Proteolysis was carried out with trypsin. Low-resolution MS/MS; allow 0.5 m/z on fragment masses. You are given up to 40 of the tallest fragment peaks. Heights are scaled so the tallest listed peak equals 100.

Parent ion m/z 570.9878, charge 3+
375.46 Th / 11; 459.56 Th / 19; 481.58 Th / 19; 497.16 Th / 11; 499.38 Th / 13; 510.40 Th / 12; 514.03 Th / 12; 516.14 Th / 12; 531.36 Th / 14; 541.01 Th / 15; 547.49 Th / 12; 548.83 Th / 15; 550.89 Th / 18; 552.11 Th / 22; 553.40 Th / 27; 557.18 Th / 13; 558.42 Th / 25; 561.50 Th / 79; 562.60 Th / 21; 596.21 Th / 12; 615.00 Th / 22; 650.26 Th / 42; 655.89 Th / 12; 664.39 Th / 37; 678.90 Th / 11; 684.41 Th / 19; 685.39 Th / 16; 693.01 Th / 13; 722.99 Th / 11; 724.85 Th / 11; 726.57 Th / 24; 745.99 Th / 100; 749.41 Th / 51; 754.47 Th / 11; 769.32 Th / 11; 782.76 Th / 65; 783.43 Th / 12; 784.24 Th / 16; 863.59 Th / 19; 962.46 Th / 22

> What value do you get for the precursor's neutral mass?
Take the m/z, subtract 1.00728, multiply what remains by 3, and you get 1709.942 Da.

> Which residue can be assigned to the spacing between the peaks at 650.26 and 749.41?
The spacing comes out at 99.15. That corresponds to valine (V), residue mass 99.07.

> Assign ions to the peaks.
650.26 y5, 749.41 y6 +V, 558.42 y10^2+, 615.00 y11^2+ +L, 664.39 y12^2+ +V, 745.99 y13^2+ +Y, 596.21 b5, 863.59 b8 +PVA, 962.46 b9 +V, 531.36 b10^2+ +V, 726.57 b13^2+ +DQF, 782.76 b14^2+ +L

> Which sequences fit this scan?
GYYVLPVAVVDQFLK [confident, 99%]

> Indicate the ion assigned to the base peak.
That's y13^2+ at m/z 745.99, in other words the last 13 residues (YVLPVAVVDQFLK), charge 2+.

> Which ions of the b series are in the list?
b5, b8, b9, b10, b13 and b14.